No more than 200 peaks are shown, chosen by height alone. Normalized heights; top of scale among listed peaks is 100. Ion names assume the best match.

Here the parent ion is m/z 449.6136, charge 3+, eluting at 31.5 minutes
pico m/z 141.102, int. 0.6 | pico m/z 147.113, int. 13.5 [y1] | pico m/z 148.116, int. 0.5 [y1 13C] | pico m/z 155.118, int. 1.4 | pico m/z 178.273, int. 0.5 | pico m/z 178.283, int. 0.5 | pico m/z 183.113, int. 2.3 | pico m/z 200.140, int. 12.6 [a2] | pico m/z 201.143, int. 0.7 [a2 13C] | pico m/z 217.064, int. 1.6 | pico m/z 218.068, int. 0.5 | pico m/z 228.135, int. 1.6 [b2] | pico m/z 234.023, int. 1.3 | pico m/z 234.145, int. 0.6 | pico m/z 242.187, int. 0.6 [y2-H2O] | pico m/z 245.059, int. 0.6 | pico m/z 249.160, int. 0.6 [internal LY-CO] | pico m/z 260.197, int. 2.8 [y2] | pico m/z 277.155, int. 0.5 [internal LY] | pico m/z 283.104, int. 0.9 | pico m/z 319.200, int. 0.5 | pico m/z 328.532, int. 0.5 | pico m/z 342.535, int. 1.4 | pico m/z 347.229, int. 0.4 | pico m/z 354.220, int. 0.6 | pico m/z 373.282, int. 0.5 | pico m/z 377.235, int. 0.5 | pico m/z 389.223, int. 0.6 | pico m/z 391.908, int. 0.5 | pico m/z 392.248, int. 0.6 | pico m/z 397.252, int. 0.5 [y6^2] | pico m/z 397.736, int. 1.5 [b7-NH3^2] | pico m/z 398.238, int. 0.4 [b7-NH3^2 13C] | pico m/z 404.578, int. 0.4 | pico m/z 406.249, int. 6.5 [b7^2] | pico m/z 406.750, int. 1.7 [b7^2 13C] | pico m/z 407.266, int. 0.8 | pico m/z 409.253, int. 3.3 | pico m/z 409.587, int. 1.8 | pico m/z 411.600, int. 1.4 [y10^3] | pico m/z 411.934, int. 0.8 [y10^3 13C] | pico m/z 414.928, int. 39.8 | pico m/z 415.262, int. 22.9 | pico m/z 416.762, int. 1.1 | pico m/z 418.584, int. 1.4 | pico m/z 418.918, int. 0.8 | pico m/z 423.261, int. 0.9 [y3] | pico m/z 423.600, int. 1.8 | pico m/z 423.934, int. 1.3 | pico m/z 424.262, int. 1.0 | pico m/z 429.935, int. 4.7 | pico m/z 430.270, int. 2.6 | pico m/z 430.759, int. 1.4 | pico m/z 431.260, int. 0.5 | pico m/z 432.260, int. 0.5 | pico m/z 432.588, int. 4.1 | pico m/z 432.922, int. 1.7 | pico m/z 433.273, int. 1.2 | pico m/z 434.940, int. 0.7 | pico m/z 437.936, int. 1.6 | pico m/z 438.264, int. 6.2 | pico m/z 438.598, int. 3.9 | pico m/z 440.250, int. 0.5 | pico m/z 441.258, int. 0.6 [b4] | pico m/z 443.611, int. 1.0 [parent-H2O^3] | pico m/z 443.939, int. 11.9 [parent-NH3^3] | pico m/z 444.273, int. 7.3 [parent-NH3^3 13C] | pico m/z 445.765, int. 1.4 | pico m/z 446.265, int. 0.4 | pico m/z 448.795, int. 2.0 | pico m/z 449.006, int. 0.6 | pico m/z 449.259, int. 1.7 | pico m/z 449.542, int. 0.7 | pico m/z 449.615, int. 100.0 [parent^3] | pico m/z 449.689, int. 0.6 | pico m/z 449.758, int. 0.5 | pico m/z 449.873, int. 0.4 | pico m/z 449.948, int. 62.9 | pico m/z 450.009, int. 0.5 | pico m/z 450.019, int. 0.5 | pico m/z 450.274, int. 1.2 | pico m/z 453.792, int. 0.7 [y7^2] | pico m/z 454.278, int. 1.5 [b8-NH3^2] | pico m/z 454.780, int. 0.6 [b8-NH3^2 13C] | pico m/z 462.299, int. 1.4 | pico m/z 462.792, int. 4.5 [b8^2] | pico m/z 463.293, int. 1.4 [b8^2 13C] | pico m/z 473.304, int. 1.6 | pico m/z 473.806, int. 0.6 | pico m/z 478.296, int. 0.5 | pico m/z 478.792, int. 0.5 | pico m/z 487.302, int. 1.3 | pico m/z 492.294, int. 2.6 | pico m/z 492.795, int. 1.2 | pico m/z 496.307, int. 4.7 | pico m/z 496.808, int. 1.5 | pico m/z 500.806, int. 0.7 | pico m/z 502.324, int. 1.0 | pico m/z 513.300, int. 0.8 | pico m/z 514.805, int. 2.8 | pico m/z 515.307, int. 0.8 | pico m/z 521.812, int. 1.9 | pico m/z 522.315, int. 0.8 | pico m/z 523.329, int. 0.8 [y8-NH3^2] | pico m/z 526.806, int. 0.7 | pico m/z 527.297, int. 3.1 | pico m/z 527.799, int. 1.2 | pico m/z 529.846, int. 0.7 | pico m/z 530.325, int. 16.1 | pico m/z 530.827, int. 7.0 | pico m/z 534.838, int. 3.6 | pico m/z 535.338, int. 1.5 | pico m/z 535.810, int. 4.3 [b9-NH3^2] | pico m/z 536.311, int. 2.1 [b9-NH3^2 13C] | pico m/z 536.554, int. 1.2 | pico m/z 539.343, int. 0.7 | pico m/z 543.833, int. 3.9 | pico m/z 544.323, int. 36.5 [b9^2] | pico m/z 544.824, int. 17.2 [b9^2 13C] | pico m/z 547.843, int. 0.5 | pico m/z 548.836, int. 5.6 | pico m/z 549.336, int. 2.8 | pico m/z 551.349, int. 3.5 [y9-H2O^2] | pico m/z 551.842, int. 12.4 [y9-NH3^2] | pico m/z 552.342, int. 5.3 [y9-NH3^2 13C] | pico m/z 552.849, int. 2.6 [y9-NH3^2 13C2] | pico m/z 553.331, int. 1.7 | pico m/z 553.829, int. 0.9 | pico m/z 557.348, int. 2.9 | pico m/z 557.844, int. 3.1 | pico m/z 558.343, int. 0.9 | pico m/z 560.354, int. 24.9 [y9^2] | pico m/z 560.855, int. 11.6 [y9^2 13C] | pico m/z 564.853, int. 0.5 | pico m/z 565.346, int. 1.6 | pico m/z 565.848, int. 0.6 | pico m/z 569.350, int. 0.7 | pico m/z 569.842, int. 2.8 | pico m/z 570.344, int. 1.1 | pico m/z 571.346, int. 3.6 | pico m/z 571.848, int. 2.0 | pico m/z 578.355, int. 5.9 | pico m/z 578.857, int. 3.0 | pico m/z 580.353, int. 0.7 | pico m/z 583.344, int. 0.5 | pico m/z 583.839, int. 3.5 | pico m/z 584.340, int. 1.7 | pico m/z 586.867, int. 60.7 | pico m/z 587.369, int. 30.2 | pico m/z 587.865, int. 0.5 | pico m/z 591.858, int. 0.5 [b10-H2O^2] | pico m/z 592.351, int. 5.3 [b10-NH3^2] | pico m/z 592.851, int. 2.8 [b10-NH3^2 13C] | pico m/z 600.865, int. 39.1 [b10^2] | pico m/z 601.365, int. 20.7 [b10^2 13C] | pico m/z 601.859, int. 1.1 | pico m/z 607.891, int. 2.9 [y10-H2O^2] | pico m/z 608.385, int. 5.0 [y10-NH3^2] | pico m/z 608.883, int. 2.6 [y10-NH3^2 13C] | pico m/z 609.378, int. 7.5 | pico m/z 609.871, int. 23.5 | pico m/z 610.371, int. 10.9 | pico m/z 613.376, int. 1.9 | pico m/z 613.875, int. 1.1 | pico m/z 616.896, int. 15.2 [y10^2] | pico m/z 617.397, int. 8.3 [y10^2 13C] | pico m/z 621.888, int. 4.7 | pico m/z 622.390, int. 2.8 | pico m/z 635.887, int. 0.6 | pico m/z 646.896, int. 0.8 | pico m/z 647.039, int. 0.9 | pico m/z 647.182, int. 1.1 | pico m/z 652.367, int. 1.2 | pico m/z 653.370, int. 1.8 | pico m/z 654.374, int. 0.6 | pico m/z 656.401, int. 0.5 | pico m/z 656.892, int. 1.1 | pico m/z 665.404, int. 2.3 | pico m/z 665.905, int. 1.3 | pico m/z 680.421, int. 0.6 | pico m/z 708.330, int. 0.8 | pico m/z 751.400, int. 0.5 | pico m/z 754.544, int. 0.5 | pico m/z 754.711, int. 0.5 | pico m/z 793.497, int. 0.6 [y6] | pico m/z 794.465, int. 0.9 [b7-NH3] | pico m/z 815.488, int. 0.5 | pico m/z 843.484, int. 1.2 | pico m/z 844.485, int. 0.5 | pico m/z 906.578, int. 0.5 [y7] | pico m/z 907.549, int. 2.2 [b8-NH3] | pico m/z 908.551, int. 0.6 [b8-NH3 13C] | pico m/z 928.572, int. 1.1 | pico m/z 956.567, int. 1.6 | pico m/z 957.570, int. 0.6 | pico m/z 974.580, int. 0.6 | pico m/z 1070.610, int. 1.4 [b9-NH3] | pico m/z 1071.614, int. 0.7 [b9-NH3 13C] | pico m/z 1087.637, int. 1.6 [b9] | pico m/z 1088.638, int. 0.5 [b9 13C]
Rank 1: NLGRLTRLYLK
Estimated confidence: firm, 99%
Other possibilities: none found
Modified residues: none
Molecular formula: C61H107N19O15
Precursor error: -0.3 ppm
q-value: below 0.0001

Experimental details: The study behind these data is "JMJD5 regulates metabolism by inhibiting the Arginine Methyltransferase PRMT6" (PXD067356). The study covers Homo sapiens and Mus musculus. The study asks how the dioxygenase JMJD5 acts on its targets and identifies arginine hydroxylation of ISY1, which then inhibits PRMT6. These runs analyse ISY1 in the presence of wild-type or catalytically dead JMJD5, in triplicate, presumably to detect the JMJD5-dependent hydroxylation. Sample details: genotype: JMJD5 catalytically dead mutant. The protease used was trypsin. Fragmentation: HCD; instrument: Orbitrap Fusion Lumos.